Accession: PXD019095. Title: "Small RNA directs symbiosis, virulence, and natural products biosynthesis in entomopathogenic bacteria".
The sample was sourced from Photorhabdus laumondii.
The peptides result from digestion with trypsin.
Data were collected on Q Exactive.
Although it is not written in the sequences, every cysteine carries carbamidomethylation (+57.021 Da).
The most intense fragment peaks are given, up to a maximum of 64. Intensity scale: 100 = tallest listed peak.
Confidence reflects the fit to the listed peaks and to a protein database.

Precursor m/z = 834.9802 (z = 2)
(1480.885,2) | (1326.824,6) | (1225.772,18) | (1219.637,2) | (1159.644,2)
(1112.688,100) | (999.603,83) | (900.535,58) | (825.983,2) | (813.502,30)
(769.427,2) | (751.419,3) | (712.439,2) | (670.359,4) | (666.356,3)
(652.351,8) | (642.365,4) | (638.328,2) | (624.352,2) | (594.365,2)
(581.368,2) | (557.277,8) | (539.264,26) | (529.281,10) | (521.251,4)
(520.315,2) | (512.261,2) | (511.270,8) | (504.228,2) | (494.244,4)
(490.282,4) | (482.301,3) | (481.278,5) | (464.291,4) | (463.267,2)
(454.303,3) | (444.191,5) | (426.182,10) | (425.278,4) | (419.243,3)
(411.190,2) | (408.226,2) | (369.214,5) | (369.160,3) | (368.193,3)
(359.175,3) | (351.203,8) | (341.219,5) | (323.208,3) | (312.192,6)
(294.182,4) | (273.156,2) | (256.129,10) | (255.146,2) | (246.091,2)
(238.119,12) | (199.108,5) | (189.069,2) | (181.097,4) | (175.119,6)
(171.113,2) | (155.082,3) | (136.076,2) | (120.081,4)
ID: GMGPTIIVSPLLALMR
Certainty: firm
Modifications: none; Elemental formula: C75H133N19O19S2; Theoretical neutral mass: 1667.9467 Da; Precursor error: -0.5 ppm; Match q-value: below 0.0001; Source protein: DNA 3'-5' helicase (GPY51_10435, A0A6L9JJ40); Species: Photorhabdus laumondii; Stretches of unproven order: G1-M2, P10-L12, L14-M15
Interpreted peaks: 155.08 (int. GP) | 171.11 (int. PT-CO) | 175.12 (y1) | 181.10 (int. PT-H2O) | 189.07 (b2) | 199.11 (int. PT) | 238.12 (int. GPT-H2O) | 246.09 (b3) | 256.13 (int. GPT) | 294.18 (int. PTI-H2O) | 312.19 (int. PTI) | 369.21 (int. GPTI) | 419.24 (y3) | 425.28 (int. PTII) | 426.18 (b5-H2O) | 444.19 (b5) | 490.28 (y4) | 529.28 (a6) | 539.26 (b6-H2O) | 557.28 (b6) | 642.37 (a7) | 652.35 (b7-H2O) | 670.36 (b7) | 712.44 (y13²⁺) | 751.42 (b8-H2O) | 769.43 (b8) | 813.50 (y7) | 825.98 (precursor-H2O²⁺) | 900.54 (y8) | 999.60 (y9) | 1112.69 (y10) | 1225.77 (y11) | 1326.82 (y12) | 1480.89 (y14)